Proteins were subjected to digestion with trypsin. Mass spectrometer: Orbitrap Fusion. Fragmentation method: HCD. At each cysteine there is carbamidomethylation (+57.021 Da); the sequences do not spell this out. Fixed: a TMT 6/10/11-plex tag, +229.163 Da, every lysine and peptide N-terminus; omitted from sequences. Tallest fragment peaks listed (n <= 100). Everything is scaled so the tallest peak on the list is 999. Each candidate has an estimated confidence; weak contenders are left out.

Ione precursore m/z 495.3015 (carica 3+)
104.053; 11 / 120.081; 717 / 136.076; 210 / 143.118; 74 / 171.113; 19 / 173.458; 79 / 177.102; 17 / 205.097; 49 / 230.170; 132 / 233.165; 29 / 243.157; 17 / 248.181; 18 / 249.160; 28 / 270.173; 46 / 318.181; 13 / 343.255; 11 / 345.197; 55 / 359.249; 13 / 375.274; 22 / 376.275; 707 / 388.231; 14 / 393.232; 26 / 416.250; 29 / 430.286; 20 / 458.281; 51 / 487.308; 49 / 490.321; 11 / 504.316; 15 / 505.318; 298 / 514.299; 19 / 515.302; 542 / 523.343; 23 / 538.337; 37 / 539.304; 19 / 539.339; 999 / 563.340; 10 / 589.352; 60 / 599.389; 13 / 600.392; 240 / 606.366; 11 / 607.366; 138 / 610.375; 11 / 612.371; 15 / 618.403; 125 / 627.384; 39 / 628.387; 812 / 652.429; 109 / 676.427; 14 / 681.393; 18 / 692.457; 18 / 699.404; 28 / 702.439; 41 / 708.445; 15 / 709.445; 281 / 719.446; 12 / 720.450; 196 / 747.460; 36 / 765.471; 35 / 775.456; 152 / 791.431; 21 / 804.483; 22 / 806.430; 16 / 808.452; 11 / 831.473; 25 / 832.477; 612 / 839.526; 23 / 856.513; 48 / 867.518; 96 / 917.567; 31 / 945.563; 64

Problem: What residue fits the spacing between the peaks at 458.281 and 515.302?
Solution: Subtraction gives 57.021, which matches the residue mass of glycine (G) (57.021).

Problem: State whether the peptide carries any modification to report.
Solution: No reportable modification.

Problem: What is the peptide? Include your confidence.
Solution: DLGIFGLYK, 99%

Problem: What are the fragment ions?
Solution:
y2+ 539.339
b4+ 628.387
immonium F 120.081
y1+ 376.275
b6+ 832.477
b3+ 515.302
y4+ 709.445
a4+ 600.392
immonium Y 136.076
b5+ 775.456
whole tag 230.170
y3+ 652.429
internal LG-CO 143.118
b7+ 945.563
b1+ 345.197
b2+ 458.281
a3+ 487.308
internal FG 205.097
y5+ 856.513
y2++ 270.173
a5+ 747.460
a7+ 917.567
a6+ 804.483
a2+ 430.286
internal LG 171.113
internal FG-CO 177.102
internal GIF 318.181
y1-NH3+ 359.249
b4-H2O+ 610.375